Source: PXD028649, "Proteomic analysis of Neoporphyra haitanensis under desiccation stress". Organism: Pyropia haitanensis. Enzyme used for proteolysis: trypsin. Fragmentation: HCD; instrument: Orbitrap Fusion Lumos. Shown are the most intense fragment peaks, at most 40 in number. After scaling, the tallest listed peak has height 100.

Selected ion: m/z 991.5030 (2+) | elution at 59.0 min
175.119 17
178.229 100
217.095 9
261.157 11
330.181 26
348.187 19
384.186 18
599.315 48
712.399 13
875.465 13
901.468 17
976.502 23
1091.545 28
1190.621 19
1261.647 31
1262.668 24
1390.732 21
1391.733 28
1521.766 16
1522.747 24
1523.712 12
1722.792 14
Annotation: 175.119 (y1), 261.157 (b2), 330.181 (b3-H2O), 348.187 (b3), 384.186 (y3-NH3), 599.315 (y5), 712.399 (y6), 875.465 (y7), 976.502 (y8), 1091.545 (y9), 1190.621 (y10), 1261.647 (y11)
Hits:
1) IFSLMEAVDTYIPTPER, 99%
Formula: C90H140N20O28S
Theoretical neutral mass: 1980.9867 Da
Explained intensity: 50%
Bond coverage: 10 of 16
Order not fixed by the main ion series: I1-F2, L4-E6, P13-E16